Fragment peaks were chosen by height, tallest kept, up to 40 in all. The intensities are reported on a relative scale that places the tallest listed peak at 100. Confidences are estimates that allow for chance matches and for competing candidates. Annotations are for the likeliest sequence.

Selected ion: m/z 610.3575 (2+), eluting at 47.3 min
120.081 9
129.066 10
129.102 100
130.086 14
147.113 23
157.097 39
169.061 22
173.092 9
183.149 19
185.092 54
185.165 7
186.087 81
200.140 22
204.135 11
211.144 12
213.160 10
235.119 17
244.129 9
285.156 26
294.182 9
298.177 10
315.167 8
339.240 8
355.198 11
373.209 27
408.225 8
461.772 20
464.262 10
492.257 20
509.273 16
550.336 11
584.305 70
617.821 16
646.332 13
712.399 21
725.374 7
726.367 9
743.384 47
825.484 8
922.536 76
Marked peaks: 147.113 y_1+, 373.209 y_3+, 584.305 y_5+, 712.399 y_6+, 825.484 y_7+, 922.536 y_8+, 461.772 y_8++, 185.092 b_2+, 298.177 b_3+, 129.102 y_1-H2O+, 130.086 y_1-NH3+, 355.198 y_3-H2O+, 157.097 a_2+, 183.149 PI-CO internal, 211.144 PI internal, 339.240 PIK internal, 550.336 PIKPN internal
Assignment: SPIPIKPNPEK
Confidence: 0.99
Chemical formula: C56H94N14O16
Theoretical neutral mass: 1218.6972 Da
Mass error: +2.6 ppm
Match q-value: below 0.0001
From protein: Molybdate ABC transporter substrate-binding protein (HMPREF0397_0574, D5RBI9)
Protein positions: 226-236
Protein's organism: Fusobacterium nucleatum
Precursor neutral mass: 1218.700 Da
Likely interfering peptide: GQVLAKPGSIHPHTNFK [z=3] - 186.087 b_2+, 285.156 b_3+, 294.182 y_2+, 408.225 y_3+, 509.273 y_4+, 646.332 y_5+, 743.384 y_6+

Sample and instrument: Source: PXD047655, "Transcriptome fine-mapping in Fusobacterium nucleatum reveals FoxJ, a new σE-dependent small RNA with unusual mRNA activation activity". In terms of species, the sample is from Fusobacterium nucleatum subsp. nucleatum ATCC 23726. The sample: strain: ATCC 23726; material: cells; genome: NZ_CP028109.1. Cleaved with trypsin. Instrument: Orbitrap Fusion; fragmentation: HCD.